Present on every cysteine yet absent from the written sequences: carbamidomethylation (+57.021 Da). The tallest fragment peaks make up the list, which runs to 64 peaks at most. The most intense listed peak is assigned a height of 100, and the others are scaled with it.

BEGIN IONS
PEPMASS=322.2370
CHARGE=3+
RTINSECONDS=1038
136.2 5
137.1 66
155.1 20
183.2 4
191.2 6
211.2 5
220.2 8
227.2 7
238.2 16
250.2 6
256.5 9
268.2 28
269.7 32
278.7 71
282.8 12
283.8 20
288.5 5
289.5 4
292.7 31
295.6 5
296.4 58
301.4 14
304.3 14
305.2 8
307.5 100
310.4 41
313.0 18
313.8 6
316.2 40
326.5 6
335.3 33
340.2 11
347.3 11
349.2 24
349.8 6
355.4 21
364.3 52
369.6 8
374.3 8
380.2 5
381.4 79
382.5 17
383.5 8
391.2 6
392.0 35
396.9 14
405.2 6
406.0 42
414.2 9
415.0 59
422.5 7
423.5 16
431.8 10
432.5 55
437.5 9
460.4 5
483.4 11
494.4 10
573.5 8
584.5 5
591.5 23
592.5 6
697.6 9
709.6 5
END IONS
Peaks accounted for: 155.1: y1; 268.2: y2; 381.4: y3; 191.2: y3^2+; 494.4: y4; 591.5: y5; 296.4: y5^2+; 364.3: y6^2+; 432.5: y7^2+; 238.2: b2; 374.3: b3; 584.5: b5; 292.7: b5^2+; 697.6: b6; 349.2: b6^2+; 406.0: b7^2+; 137.1: y1-18; 250.2: y2-18; 220.2: b2-18; 283.8: b5-18^2+; 396.9: b7-18^2+; 382.5: y3 M+1; 592.5: y5 M+1
Likeliest peptide: TK(+8.01)K(+8.01)PILLK(+8.01)
Certainty: 0.99
Alternatives: none
PTMs: a heavy SILAC label on K2, a heavy SILAC label on K3 and a heavy SILAC label on K8
Mass error: -1.6 ppm
Backbone bonds with an ion: 7 of 7
Protein match: DAHP synthetase-chorismate mutase (NWMN_1630, A0A0H3K927)
Species: Staphylococcus aureus
Order not fixed by the main ion series: none

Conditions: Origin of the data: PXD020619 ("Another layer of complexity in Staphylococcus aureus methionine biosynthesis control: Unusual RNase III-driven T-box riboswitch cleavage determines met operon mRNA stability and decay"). In terms of species, the sample is from Staphylococcus aureus subsp. aureus str. Newman. Proteins were subjected to digestion with trypsin. Spectra were acquired by CID fragmentation. Fragment tolerance: 0.5 m/z.